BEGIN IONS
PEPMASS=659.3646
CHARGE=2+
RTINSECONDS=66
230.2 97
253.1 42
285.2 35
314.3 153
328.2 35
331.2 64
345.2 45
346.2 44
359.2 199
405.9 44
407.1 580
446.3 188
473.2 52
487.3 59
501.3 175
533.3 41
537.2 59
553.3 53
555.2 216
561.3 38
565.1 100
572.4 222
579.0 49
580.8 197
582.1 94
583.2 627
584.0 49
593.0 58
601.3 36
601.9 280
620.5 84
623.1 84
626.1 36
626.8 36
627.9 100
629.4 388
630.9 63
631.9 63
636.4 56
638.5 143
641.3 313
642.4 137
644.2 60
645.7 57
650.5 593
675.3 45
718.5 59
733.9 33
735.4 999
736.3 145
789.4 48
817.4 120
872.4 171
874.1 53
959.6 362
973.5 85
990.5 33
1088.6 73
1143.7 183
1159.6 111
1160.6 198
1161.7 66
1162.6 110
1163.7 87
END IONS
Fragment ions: y2 (345.2); y4 (501.3); y5 (638.5); y6 (735.4); y7 (872.4); y8 (959.6); b1 (359.2); b2 (446.3); b3 (583.2); b5 (817.4); b7 (973.5); b8 (1143.7); b8++ (572.4); y2-NH3 (328.2); a1 (331.2); a3 (555.2); a5 (789.4); precursor-H2O++ (650.5); y6 iso1 (736.3)
First choice: [TMT6plex]-ESHPHGVK[Acetyl]R
ID confidence: 99%
Calculated mass: 1316.7152 Da
Mass error: -0.4 ppm
Intensity explained: 51%
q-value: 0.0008
Protein: Small acidic protein (SMAP, O00193)
Species: Homo sapiens
Order not fixed by the main ion series: G6-V7

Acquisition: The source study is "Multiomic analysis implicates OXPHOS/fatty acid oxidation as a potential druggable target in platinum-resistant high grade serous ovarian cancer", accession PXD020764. The sample was obtained from Homo sapiens. Sample conditions: material: cells; health: high grade serous ovarian cancer; extract: acetyl-lysine peptide enrichment (acetylome); multiplexed conditions: cell line pairs (platinum-sensitive and resistant), carboplatin 8 h, 24 h or vehicle, plus bridge channel. Proteins were subjected to digestion with trypsin. Instrument used: Orbitrap Fusion. Fragmentation used: CID. MS2 resolution: low (0.5 m/z tolerance).